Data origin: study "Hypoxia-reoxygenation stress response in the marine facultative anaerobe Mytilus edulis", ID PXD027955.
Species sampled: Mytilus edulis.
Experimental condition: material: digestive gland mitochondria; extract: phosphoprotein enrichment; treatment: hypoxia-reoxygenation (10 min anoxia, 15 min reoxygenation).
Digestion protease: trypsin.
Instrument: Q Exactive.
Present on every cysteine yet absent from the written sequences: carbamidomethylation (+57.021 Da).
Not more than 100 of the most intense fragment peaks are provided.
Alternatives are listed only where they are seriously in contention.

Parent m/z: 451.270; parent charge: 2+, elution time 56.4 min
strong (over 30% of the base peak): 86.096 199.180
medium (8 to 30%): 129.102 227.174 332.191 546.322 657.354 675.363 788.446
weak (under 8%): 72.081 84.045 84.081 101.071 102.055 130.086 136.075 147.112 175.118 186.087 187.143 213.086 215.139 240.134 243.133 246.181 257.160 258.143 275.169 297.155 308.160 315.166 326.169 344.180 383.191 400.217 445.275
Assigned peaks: {"y1": 147.112, "y2": 275.169, "y3": 332.191, "y4": 445.275, "y5": 546.322, "y6": 675.363, "y7": 788.446, "b2": 227.174, "y1-H2O": 129.102, "y1-NH3": 130.086, "y2-H2O": 257.160, "y2-NH3": 258.143, "y3-NH3": 315.166, "y6-H2O": 657.354, "a2": 199.180, "internal GQ": 186.087, "internal TL-CO": 187.143, "internal TL": 215.139, "internal LE": 243.133, "internal LET-H2O": 326.169, "internal LET": 344.180, "internal TLGQ": 400.217, "imm(E-H2O)": 84.045, "imm(K-NH3)": 84.081, "imm(L/I)": 86.096, "imm(Q)": 101.071, "imm(E)": 102.055}
Sequence: LLETLGQK (confidence 0.99)
Modified residues: none | Theoretical neutral mass: 900.5280 Da | Share of listed intensity explained: 93% | Cleavages seen: 7 of 7 | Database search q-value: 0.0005 | Order not shown by the fragments: none